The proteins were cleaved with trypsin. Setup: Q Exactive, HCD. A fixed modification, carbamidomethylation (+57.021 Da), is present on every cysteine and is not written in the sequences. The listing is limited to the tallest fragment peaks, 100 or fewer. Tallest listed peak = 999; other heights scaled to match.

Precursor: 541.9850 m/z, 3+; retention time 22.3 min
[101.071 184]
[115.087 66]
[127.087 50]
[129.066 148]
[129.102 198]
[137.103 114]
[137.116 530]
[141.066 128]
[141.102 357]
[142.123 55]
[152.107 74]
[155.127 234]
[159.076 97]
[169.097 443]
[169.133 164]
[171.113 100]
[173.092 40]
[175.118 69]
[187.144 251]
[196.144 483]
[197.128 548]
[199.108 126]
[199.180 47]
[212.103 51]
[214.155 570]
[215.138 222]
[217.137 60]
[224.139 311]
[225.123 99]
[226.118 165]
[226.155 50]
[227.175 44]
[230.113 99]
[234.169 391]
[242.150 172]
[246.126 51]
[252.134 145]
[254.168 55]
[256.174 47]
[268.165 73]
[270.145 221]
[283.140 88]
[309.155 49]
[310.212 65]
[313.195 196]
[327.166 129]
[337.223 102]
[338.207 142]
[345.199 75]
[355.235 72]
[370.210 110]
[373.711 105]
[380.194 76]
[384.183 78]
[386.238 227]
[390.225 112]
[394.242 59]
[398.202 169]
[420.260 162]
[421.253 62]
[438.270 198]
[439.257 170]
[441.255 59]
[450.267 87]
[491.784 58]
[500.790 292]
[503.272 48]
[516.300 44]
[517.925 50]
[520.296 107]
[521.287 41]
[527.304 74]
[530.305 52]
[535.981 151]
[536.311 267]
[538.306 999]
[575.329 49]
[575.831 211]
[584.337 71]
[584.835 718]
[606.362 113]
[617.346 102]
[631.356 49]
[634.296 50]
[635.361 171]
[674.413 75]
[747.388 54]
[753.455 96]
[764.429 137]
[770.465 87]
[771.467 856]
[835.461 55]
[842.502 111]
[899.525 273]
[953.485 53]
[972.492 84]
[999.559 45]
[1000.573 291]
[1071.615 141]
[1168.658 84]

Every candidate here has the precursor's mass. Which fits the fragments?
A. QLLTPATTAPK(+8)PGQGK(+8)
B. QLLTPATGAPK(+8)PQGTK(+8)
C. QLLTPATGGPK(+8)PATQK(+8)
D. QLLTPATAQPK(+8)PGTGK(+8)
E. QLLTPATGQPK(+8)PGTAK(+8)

Answer: B
Matched fragment ions of the b and y series: 12 for A, 20 for B, 13 for C, 13 for D and 13 for E.

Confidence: secure
Labelled peaks: 101.071 -> a1, 129.066 -> int(GA), 137.116 -> y1-H2O, 141.066 -> int(TG-H2O), 141.102 -> int(PA-CO), 155.127 -> y1, 159.076 -> int(TG), 169.097 -> int(PA), 171.113 -> int(TP-CO), 173.092 -> int(AT), 187.144 -> int(LT-CO), 197.128 -> int(LT-H2O), 199.108 -> int(TP), 199.180 -> int(LL-CO), 212.103 -> int(ATG-H2O), 214.155 -> a2, 215.138 -> int(LT), 224.139 -> b2-H2O, 225.123 -> b2-NH3, 226.118 -> int(PQ), 227.175 -> int(LL), 230.113 -> int(ATG), 234.169 -> int(PK(+8)), 242.150 -> b2, 252.134 -> int(TPA-H2O), 256.174 -> y2, 270.145 -> int(TPA), 283.140 -> int(PQG), 313.195 -> y3, 327.166 -> int(PATG), 337.223 -> b3-H2O, 338.207 -> b3-NH3, 355.235 -> b3, 386.238 -> y7²⁺, 398.202 -> int(PATGA), 438.270 -> b4-H2O, 439.257 -> b4-NH3, 441.255 -> y4, 450.267 -> y9²⁺, 491.784 -> y10-H2O²⁺, 500.790 -> y10²⁺, 516.300 -> int(PK(+8)PQG), 520.296 -> y5-H2O, 527.304 -> y11-H2O²⁺, 535.981 -> prec-H2O³⁺, 536.311 -> y11²⁺, 538.306 -> y5, 575.831 -> y12-H2O²⁺, 584.835 -> y12²⁺, 606.362 -> b6-H2O, 617.346 -> int(PK(+8)PQGT), 635.361 -> y13²⁺, 674.413 -> y6, 753.455 -> y7-H2O, 764.429 -> b8-H2O, 771.467 -> y7, 835.461 -> b9-H2O, 842.502 -> y8, 899.525 -> y9, 1000.573 -> y10, 1071.615 -> y11, 1168.658 -> y12